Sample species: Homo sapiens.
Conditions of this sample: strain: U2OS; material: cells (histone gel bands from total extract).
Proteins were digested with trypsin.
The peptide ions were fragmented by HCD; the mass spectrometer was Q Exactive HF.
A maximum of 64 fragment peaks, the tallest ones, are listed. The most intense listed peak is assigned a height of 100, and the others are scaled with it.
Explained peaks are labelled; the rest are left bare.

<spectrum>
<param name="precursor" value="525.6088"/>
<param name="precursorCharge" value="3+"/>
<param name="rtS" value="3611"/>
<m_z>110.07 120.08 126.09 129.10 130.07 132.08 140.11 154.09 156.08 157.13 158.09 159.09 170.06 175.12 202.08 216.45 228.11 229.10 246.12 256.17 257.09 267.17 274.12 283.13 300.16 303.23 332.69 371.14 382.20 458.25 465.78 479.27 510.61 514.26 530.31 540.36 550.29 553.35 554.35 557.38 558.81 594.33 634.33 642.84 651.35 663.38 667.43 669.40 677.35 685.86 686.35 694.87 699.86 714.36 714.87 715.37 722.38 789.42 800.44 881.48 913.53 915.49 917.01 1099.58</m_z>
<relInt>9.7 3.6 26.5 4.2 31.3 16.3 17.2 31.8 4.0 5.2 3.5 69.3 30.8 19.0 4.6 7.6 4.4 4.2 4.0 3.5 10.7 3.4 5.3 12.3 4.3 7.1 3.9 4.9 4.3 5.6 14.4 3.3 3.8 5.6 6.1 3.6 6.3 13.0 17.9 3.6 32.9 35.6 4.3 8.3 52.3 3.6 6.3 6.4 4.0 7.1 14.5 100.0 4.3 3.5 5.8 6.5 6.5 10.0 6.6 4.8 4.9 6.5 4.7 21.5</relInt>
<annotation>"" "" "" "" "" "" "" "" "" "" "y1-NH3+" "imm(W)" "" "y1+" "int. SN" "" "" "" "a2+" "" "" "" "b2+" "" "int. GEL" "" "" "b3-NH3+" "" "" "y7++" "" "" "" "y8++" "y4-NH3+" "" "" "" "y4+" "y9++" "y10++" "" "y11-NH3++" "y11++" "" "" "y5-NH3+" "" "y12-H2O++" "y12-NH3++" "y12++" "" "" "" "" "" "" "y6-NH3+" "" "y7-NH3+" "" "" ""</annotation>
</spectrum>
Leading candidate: WSNAGELMELIRR
Estimated confidence: very high
Molecular formula: C68H111N21O20S
Theoretical neutral mass: 1573.8035 Da
Precursor mass error: +0.7 ppm
Intensity explained: 51%
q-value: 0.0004
Protein: Translation initiation factor eIF2B subunit beta (EIF2B2, P49770)
Position in protein: 51-63
Organism: Homo sapiens
Order not shown by the fragments: L7-E9, L10-R12